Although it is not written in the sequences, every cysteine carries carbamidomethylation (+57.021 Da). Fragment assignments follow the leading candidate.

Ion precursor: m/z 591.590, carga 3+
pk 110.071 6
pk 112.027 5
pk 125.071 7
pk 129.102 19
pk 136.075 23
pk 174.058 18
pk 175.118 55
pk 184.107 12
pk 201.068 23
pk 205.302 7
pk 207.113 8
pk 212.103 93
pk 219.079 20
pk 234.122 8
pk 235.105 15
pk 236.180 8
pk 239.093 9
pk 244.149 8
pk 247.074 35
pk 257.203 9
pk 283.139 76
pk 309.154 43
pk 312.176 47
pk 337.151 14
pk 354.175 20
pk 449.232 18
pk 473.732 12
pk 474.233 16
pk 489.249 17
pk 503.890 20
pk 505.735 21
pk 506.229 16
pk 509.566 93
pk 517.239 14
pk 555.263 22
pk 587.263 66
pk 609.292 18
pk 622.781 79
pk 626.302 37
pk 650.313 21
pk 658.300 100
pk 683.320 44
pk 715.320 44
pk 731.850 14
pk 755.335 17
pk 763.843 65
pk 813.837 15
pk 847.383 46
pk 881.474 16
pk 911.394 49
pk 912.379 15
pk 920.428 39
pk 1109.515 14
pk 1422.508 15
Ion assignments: 175.118 [y1 +R], 312.176 [y2 +H], 449.232 [y3 +H], 650.313 [y5 +SN], 911.394 [y7 +NM[Oxidation]], 505.735 [y8²⁺ +V], 587.263 [y9²⁺ +Y], 622.781 [y10²⁺ +A], 658.300 [y11²⁺ +A], 715.320 [y12²⁺ +N], 763.843 [y13²⁺ +P], 509.566 [y13³⁺], 247.074 [b2 +MD], 473.732 [y8-CH4SO²⁺], 1109.515 [y9-CH4SO], 555.263 [y9-CH4SO²⁺], 626.302 [y11-CH4SO²⁺], 683.320 [y12-CH4SO²⁺], 731.850 [y13-CH4SO²⁺], 755.335 [y13-NH3²⁺], 219.079 [a2], 184.107 [internal-PN-CO], 207.113 [internal-AY-CO], 212.103 [internal-PN], 235.105 [internal-AY], 283.139 [internal-PNA], 354.175 [internal-PNAA], 517.239 [internal-PNAAY], 110.071 [Imm-H], 136.075 [Imm-Y]
Plausible peptides:
  MDPNAAYVNM[Oxidation]SNHHR | 99%
Modified residues: oxidation on M10
Source protein: Corticosteroid-binding globulin (SERPINA6, P08185)
Protein positions: 23-37
Organism: Homo sapiens
Neutral mass: 1771.748 Da
Residues whose order the peaks leave open: M1-D2, N9-M10, S11-N12

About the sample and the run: Organism of origin: Homo sapiens. These are HCD spectra.